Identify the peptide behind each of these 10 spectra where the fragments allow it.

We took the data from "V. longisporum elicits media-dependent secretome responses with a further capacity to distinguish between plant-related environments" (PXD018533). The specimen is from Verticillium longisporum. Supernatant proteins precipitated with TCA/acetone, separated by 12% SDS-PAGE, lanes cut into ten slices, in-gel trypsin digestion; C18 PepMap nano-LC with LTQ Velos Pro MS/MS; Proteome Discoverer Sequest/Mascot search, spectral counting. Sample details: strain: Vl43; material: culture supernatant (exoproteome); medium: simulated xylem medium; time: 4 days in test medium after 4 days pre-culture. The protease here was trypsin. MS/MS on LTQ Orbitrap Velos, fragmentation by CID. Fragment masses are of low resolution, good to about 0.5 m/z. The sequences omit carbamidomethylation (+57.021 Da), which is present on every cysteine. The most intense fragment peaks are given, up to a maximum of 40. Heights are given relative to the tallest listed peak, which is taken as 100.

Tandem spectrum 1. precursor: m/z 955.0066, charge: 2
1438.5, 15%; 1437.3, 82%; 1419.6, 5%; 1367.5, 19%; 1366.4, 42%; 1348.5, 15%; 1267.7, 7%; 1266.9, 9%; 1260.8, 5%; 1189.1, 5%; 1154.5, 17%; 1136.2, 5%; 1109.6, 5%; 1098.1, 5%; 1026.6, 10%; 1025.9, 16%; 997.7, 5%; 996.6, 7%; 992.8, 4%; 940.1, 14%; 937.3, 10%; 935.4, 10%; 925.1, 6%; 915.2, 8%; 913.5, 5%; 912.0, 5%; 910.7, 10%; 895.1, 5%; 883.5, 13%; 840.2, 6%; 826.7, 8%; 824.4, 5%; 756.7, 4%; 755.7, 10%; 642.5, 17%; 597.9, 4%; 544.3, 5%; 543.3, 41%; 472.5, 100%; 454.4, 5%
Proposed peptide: DGYQ[+0.9840]YATILGALVAPLSR
ID confidence: fairly confident
Peak labels:
- 454.4: y4-18
- 472.5: y4
- 543.3: y5
- 544.3: y5 isotope
- 642.5: y6
- 755.7: y7
- 756.7: y7 isotope
- 826.7: y8
- 883.5: y9
- 913.5: b8
- 996.6: y10
- 997.7: y10 isotope
- 1026.6: b9
- 1109.6: y11
- 1154.5: b11
- 1267.7: b12
- 1366.4: b13
- 1367.5: b13 isotope
- 1419.6: b14-18

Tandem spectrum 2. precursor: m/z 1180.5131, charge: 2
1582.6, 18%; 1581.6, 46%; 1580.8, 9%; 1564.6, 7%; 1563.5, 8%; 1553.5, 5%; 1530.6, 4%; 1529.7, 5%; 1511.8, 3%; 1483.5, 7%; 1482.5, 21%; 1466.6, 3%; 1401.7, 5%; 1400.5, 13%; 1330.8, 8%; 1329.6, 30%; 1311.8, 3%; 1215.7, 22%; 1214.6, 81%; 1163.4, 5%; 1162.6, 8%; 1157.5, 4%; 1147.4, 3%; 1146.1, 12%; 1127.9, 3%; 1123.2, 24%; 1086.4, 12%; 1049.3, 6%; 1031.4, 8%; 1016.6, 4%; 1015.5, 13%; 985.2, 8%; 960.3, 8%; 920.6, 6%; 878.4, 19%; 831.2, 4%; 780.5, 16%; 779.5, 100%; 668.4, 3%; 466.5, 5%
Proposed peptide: DFEEFYEAN[+0.9840]GAAHVPSEFSGR
ID confidence: confident
Peak labels:
- 668.4: b5
- 779.5: y7
- 780.5: y7 isotope
- 831.2: b6
- 878.4: y8
- 920.6: y17(2+)
- 960.3: b7
- 1015.5: y9
- 1016.6: y9 isotope
- 1031.4: b8
- 1049.3: y19(2+)
- 1086.4: y10
- 1123.2: y20(2+)
- 1157.5: y11
- 1214.6: y12
- 1215.7: y12 isotope
- 1329.6: y13
- 1400.5: y14
- 1401.7: y14 isotope
- 1482.5: b13
- 1483.5: b13 isotope
- 1511.8: y15-18
- 1529.7: y15
- 1530.6: y15 isotope
- 1553.5: a14
- 1563.5: b14-18
- 1581.6: b14
- 1582.6: b14 isotope

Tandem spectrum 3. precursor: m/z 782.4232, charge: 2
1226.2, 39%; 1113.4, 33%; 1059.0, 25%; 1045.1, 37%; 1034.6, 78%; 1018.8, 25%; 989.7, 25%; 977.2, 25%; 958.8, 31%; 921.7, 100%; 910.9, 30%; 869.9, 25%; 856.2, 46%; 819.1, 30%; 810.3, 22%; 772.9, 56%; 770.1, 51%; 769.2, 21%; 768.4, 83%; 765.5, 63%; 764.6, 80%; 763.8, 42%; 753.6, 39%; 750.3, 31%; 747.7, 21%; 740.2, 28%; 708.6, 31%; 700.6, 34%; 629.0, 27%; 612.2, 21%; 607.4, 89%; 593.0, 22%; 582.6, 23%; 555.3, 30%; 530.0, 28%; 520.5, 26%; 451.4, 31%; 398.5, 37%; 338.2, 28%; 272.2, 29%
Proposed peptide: IDTTVLQAN[+0.9840]GVLYR
ID confidence: tentative
Also possible: IDTTVLQ[+0.9840]ANGVLYR - doubtful
Peak labels (first sequence):
- 338.2: y2
- 451.4: y3
- 530.0: b5
- 607.4: y5
- 921.7: y8
- 1034.6: y9

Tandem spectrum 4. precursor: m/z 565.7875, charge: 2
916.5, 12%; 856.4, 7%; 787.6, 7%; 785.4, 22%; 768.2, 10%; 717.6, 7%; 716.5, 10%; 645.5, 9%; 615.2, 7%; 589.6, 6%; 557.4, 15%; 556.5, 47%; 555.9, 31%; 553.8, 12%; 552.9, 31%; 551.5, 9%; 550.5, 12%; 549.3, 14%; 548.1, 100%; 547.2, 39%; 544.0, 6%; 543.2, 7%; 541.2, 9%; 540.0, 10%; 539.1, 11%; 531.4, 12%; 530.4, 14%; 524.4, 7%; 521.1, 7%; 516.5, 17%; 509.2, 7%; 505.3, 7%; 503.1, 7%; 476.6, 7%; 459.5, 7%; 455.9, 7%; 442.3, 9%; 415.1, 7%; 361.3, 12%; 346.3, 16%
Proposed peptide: AE[+14.0157]EAAEGIAQK
ID confidence: leaning
Also possible: AEE[+14.0157]AAEGIAQK - doubtful
Peak labels (first sequence):
- 346.3: y3
- 415.1: b4
- 442.3: y4-17
- 459.5: y4
- 516.5: y5
- 530.4: y10(2+)
- 556.5: p-18(2+)
- 645.5: y6
- 716.5: y7
- 785.4: b8
- 787.6: y8
- 856.4: b9
- 916.5: y9

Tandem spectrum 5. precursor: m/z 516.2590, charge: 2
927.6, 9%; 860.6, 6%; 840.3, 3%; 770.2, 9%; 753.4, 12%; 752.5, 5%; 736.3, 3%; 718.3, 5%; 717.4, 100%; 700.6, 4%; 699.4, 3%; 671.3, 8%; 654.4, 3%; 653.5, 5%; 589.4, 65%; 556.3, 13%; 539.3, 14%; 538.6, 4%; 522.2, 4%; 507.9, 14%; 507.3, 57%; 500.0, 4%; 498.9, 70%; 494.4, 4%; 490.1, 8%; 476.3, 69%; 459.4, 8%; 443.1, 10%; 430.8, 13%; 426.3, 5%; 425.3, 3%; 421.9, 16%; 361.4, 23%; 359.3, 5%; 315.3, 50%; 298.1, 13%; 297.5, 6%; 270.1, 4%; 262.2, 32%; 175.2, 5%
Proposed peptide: NGE[+14.0157]QLDVSR
ID confidence: fairly confident
Peak labels:
- 175.2: y1
- 262.2: y2
- 298.1: b3-17
- 315.3: b3
- 359.3: y6(2+)
- 361.4: y3
- 421.9: y7-18(2+)
- 425.3: b4-18
- 426.3: b4-17
- 430.8: y7(2+)
- 443.1: b4
- 476.3: y4
- 507.3: p-18(2+)
- 539.3: b5-17
- 556.3: b5
- 589.4: y5
- 653.5: b6-18
- 671.3: b6
- 699.4: y6-18
- 717.4: y6
- 718.3: y6 isotope
- 752.5: b7-18
- 753.4: b7-17
- 770.2: b7
- 840.3: b8-17
- 860.6: y7

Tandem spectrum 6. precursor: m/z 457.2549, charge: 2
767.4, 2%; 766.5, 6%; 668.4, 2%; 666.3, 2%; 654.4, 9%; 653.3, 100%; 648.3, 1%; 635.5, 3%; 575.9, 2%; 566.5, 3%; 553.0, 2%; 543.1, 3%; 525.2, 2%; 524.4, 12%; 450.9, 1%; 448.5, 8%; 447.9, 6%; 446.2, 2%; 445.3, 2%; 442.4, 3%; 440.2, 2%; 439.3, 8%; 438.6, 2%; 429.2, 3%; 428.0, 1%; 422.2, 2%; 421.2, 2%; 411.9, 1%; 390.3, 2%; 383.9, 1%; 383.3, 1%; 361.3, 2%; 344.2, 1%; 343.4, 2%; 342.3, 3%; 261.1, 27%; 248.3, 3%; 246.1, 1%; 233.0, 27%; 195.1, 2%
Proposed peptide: FLQ[+0.9840]YLTK
ID confidence: confident
Peak labels:
- 233.0: a2
- 248.3: y2
- 261.1: b2
- 361.3: y3
- 390.3: b3
- 524.4: y4
- 525.2: y4 isotope
- 635.5: y5-18
- 653.3: y5
- 654.4: y5 isotope
- 766.5: y6

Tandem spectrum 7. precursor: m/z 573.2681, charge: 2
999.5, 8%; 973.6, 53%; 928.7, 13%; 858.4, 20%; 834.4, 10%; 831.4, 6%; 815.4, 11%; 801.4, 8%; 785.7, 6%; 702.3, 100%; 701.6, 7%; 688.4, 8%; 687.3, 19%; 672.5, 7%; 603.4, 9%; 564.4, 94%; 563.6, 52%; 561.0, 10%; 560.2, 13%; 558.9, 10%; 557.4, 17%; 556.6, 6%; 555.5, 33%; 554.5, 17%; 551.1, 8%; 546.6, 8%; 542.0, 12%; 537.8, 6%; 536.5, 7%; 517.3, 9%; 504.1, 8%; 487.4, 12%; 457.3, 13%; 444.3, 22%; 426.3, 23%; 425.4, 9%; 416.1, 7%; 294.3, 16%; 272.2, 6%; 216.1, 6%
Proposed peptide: ATN[+0.9840]GVMNYFK
ID confidence: confident
Peak labels:
- 294.3: y2
- 426.3: b5-18
- 444.3: b5
- 457.3: y3
- 487.4: y8(2+)
- 537.8: y9(2+)
- 554.5: y4-17
- 557.4: b6-18
- 564.4: p-18(2+)
- 702.3: y5
- 801.4: y6
- 834.4: b8-18
- 858.4: y7
- 973.6: y8
- 999.5: b9

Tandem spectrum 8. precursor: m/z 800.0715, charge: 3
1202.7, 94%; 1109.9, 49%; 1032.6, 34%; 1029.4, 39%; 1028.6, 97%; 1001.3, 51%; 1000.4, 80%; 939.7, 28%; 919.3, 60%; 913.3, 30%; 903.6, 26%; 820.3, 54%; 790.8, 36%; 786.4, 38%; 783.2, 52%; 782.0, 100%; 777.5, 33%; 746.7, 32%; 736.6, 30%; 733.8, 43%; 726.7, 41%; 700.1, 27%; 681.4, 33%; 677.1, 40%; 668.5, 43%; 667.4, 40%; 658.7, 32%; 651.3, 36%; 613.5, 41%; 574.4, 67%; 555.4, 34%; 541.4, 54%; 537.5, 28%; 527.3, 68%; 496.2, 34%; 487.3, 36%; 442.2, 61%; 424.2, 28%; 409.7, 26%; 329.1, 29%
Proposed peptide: GGHNTDGFDVGNAQN[+0.9840]ILISGAIVK
ID confidence: leaning
Peak labels:
- 487.3: y5
- 574.4: y6
- 700.1: y14(2+)
- 786.4: b8
- 913.3: b18(2+)
- 1000.4: b10
- 1001.3: b10 isotope
- 1028.6: y10
- 1029.4: y10 isotope

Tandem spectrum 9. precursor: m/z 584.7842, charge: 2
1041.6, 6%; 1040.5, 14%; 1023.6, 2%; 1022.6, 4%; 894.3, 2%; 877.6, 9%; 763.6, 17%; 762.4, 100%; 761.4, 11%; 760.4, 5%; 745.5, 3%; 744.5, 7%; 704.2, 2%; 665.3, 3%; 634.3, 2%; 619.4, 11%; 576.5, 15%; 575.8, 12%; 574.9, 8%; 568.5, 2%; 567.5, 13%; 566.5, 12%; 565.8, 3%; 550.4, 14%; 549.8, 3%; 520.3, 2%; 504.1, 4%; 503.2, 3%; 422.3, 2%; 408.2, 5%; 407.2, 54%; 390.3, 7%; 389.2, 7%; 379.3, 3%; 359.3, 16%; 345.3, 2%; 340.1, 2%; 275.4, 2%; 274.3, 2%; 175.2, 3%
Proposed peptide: KYDPN[+0.9840]GAFQK
ID confidence: confident
Peak labels:
- 274.3: b2-18
- 379.3: a3
- 389.2: b3-18
- 407.2: b3
- 408.2: b3 isotope
- 422.3: y3
- 550.4: y5
- 575.8: p-18(2+)
- 619.4: b5
- 665.3: y6
- 744.5: y7-18
- 762.4: y7
- 763.6: y7 isotope
- 877.6: y8
- 1040.5: y9
- 1041.6: y9 isotope

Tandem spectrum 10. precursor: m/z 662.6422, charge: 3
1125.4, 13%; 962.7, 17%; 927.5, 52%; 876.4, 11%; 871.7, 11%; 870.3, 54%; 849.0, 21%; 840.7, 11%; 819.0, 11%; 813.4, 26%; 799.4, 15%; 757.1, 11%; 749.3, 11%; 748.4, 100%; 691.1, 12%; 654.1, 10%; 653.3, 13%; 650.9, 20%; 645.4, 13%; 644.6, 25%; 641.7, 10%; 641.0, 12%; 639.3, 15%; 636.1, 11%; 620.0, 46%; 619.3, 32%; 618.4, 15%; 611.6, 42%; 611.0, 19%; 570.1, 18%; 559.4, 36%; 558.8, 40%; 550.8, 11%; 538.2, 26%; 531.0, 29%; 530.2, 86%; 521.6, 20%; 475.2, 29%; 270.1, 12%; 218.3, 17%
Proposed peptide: unknown